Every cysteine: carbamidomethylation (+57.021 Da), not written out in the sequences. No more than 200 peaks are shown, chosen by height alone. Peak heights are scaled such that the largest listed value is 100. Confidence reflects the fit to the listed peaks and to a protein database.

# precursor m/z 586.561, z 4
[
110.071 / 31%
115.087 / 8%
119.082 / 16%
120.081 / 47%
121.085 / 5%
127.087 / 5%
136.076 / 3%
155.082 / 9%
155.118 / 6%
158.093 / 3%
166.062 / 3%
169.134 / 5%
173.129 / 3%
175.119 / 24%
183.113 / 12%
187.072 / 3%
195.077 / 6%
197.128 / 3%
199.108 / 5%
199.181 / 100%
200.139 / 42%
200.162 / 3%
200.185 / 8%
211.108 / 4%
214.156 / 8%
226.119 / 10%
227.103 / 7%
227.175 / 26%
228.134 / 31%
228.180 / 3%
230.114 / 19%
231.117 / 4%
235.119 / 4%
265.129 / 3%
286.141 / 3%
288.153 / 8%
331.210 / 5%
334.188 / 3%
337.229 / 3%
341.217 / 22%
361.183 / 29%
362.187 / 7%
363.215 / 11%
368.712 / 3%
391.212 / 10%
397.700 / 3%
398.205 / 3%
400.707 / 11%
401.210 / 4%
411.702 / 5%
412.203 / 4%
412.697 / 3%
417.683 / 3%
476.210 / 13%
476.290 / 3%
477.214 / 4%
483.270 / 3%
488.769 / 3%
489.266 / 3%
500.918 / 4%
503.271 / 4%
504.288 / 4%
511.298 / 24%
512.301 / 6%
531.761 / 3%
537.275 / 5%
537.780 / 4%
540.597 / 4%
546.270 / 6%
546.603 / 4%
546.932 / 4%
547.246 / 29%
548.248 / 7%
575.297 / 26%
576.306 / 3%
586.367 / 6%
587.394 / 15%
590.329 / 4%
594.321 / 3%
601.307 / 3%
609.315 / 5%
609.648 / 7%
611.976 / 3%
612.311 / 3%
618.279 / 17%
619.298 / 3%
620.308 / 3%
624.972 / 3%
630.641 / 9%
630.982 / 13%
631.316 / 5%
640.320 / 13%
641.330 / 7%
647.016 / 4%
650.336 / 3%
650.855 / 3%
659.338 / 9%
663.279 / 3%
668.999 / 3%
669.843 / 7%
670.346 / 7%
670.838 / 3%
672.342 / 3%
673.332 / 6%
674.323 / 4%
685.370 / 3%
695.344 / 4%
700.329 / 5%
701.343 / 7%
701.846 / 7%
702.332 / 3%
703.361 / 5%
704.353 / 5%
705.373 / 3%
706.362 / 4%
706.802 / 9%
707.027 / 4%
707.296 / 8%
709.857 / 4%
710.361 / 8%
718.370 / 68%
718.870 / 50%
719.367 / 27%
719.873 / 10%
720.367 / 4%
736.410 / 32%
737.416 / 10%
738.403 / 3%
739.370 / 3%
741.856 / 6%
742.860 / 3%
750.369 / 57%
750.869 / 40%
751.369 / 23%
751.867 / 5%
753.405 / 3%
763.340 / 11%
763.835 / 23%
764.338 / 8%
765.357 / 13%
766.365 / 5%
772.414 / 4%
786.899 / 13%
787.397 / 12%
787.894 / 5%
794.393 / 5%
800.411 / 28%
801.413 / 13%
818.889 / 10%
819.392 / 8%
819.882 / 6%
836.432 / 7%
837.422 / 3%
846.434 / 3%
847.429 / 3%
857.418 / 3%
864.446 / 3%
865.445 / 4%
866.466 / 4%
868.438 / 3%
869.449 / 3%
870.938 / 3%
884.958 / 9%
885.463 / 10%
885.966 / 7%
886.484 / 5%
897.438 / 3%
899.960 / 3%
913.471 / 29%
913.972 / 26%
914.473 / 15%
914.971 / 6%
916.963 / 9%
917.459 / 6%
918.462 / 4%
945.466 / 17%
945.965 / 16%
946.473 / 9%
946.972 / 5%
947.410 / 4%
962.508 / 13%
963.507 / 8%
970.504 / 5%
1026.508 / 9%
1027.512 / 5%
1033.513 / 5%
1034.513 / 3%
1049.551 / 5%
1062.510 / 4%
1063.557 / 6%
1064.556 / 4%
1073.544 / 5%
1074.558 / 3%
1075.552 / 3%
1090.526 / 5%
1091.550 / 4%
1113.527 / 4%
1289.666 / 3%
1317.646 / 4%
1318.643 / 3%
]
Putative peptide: IINLGPVHPGPLSPEPQPM(+15.99)GVR with a sodium ion in place of a proton (+21.982 Da) (unlocalised), strong, 90%
Protein match: Type 1 phosphatidylinositol 4,5-bisphosphate 4-phosphatase (PIP4P1, Q86T03) | Protein positions: 150-171 | Species: Homo sapiens | Measured neutral mass: 2342.215 Da
Assigned peaks: [(110.071, "imm H"), (158.093, "y1-NH3"), (175.119, "y1"), (199.181, "a2"), (200.185, "a2 M+1"), (227.175, "b2"), (228.180, "b2 M+1"), (288.153, "y5 2+"), (331.210, "y3"), (334.188, "int PVH"), (341.217, "b3"), (368.712, "y7-CH4SO 2+"), (391.212, "int GPVH"), (400.707, "y7 2+"), (401.210, "y7 2+ M+1"), (511.298, "y5-CH4SO"), (512.301, "y5-CH4SO M+1"), (546.270, "y15 3+"), (546.603, "y15 3+ M+1"), (575.297, "y5"), (576.306, "y5 M+1"), (630.641, "y18 3+"), (641.330, "y12-CH4SO 2+"), (669.843, "y13-CH4SO 2+"), (670.346, "y13-CH4SO 2+ M+1"), (673.332, "y12 2+"), (701.846, "y13 2+"), (703.361, "y6"), (706.362, "y20 3+"), (718.370, "y14-CH4SO 2+"), (718.870, "y14-CH4SO 2+ M+1"), (719.367, "y14-CH4SO 2+ M+2"), (719.873, "y14-CH4SO 2+ M+3"), (736.410, "y7-CH4SO"), (737.416, "y7-CH4SO M+1"), (741.856, "y14-NH3 2+"), (750.369, "y14 2+"), (750.869, "y14 2+ M+1"), (751.369, "y14 2+ M+2"), (751.867, "y14 2+ M+3"), (772.414, "b15 2+"), (786.899, "y15-CH4SO 2+"), (787.397, "y15-CH4SO 2+ M+1"), (787.894, "y15-CH4SO 2+ M+2"), (800.411, "y7"), (801.413, "y7 M+1"), (818.889, "y15 2+"), (819.392, "y15 2+ M+1"), (836.432, "y16-CH4SO 2+"), (868.438, "y16 2+"), (884.958, "b17 2+"), (885.463, "b17 2+ M+1"), (885.966, "b17 2+ M+2"), (913.471, "y18-CH4SO 2+"), (913.972, "y18-CH4SO 2+ M+1"), (914.473, "y18-CH4SO 2+ M+2"), (914.971, "y18-CH4SO 2+ M+3"), (916.963, "y17 2+"), (917.459, "y17 2+ M+1"), (945.466, "y18 2+"), (945.965, "y18 2+ M+1"), (946.473, "y18 2+ M+2"), (946.972, "y18 2+ M+3"), (1026.508, "b20-H2O 2+")]

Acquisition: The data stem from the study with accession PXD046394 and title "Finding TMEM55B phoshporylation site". The sample material stems from Homo sapiens. Sample conditions: strain: U2OS; material: cells; genotype: TMEM55B wild type-GFP expression (adenovirus); extract: GFP pull-down, gel band, chymotrypsin digest. Acquisition: HCD on Orbitrap Fusion Lumos.